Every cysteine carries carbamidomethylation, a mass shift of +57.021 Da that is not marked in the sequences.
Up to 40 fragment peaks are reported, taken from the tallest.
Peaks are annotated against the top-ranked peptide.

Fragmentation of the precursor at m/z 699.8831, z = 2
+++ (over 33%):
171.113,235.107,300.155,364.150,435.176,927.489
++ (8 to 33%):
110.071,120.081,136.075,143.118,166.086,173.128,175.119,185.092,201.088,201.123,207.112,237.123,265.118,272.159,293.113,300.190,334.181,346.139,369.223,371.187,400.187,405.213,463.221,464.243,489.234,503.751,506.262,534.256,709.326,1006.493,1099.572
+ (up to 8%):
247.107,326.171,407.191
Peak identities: 927.49 [y8] | 201.12 [b2] | 173.13 [a2] | 506.26 [y9-NH3²⁺] | 300.19 [b3] | 175.12 [y1] | 1099.57 [y10] | 464.24 [y8²⁺]
Shortlist: {"SLVATPETPLQSR": "55%"}
Neutral mass: 1397.752 Da

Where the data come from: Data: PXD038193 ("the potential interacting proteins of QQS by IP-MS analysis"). Sample species: Arabidopsis thaliana. Experimental condition: material: anthers; time: flower stage 12-15; genotype: wild type; extract: anti-FLAG immunoprecipitation. Proteolysis: trypsin. Instrument and fragmentation method: LTQ, HCD.